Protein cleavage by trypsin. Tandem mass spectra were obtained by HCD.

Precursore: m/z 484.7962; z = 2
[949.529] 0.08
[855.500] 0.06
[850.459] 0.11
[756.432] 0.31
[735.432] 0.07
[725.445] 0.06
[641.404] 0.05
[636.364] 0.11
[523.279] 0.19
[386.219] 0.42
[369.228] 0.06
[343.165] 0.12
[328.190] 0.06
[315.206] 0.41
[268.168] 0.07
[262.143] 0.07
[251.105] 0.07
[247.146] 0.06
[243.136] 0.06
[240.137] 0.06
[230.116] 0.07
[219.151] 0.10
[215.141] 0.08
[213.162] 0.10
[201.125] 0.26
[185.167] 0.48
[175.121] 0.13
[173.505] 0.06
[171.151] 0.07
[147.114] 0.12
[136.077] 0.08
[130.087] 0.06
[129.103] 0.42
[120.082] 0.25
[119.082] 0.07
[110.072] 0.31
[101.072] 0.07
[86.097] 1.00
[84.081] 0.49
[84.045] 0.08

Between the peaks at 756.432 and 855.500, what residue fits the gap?
The gap is 99.068, which matches valine (V), residue mass 99.068.

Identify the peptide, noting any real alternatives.
1. LVDLNVPAK: secure, 99%

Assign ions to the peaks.
84.08 imm(K-NH3)
86.10 imm(L/I)
129.10 y1-H2O+
130.09 y1-NH3+
147.11 y1+
185.17 a2+
201.13 y2-NH3+
213.16 b2+
268.17 int(VPA)
315.21 y3+
328.19 b3+
343.17 int(DLN)
641.40 y6+
756.43 y7+
855.50 y8+

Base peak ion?
The peak at m/z 86.097 belongs to imm(L/I), i.e. the immonium ion of leucine or isoleucine.